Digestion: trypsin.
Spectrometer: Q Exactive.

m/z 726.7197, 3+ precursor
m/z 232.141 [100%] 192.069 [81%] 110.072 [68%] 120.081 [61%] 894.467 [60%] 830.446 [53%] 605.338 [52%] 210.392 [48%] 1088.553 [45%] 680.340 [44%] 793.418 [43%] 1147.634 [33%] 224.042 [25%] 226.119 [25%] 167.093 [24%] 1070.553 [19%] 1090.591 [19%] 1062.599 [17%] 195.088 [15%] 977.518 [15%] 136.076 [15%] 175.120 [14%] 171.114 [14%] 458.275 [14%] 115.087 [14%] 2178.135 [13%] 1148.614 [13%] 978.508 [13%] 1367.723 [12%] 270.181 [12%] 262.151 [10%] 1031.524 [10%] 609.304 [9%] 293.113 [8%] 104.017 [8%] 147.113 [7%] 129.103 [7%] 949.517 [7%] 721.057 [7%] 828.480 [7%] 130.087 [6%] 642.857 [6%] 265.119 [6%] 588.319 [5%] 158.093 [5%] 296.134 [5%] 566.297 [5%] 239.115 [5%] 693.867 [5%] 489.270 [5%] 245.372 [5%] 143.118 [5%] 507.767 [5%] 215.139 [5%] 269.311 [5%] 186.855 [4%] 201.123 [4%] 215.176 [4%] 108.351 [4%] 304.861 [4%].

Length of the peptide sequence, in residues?
Peptide length = 19 residues.

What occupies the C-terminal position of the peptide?
R = arginine.

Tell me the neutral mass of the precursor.
2177.137 Da, where the mass equals 3 times (m/z − 1.00728).

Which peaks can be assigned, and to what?
110.07 is imm. H | 120.08 is imm. F | 136.08 is imm. Y | 143.12 is IG-CO internal | 158.09 is y1-NH3 | 167.09 is GH-CO internal | 171.11 is IG internal | 175.12 is y1 | 195.09 is GH internal | 215.14 is TI internal | 226.12 is PQ internal | 232.14 is y2 | 239.12 is HT internal | 296.13 is GHT internal | 458.28 is b4 | 489.27 is b8++ | 588.32 is b5-NH3 | 605.34 is b5 | 609.30 is y5 | 642.86 is b11++ | 680.34 is y6 | 721.06 is precursor-NH3+++ | 793.42 is y7 | 830.45 is b7 | 894.47 is y8 | 977.52 is b8 | 1031.52 is y9 | 1070.55 is y10-H2O | 1088.55 is y10 | 1090.59 is b9 | 1147.63 is b10 | 1367.72 is b12-H2O

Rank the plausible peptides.
1. RSTIFPQFIGHTIAVYDGR - confident, 99%

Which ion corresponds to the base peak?
That's y2 at m/z 232.141, in other words the last 2 residues (GR), charge 1+.

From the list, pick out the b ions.
b4, b5, b7, b8, b9, b10 and b11.